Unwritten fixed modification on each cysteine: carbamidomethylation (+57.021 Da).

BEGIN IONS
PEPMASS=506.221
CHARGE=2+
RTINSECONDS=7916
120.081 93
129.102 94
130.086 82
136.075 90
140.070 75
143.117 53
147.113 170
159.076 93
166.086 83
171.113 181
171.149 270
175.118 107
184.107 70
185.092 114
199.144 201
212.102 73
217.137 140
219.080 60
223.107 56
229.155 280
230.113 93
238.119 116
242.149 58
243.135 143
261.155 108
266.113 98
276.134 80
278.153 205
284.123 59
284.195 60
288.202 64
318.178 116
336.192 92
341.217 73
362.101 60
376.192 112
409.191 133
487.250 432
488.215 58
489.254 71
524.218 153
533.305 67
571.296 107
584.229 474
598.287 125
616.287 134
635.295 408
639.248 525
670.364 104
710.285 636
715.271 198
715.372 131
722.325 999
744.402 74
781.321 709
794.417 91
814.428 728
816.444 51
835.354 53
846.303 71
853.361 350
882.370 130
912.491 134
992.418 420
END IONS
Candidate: SAMSGAMGGSR, confident
Intensity explained: 18%
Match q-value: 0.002
Protein: Proline--tRNA ligase (proS, A0A6N2TW23)
Observed mass: 1010.427 Da
Specificity: one end was not made by the enzyme
Residues whose order the peaks leave open: S1-A2, G5-M7, G8-S10
Annotated peaks:
| m/z | ion |
|---|---|
| 175.118 | y1 +R |
| 376.192 | y4 +GGS |
| 635.295 | y7 +GAM |
| 722.325 | y8 +S |
| 853.361 | y9 +M |
| 159.076 | b2 +SA |
| 835.354 | y9-H2O |

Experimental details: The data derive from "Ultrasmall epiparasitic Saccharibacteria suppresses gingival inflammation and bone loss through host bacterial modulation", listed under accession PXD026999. Sample organism: Schaalia odontolytica. The study asks how association with the ultrasmall epibiont Saccharibacteria (TM7) changes its host bacterium Schaalia odontolytica XH001 and its ability to induce periodontal inflammation. Cell wall proteomes of XH001 cultures with and without the TM7 epibiont (5 biological replicates each) were compared by nanoLC-MS/MS. Sample conditions: material: cell wall; medium: brain heart infusion (BHI) broth; time: 24 h growth; extract: mutanolysin-released cell wall proteins. The sample was digested using trypsin. Source instrument: Orbitrap Fusion.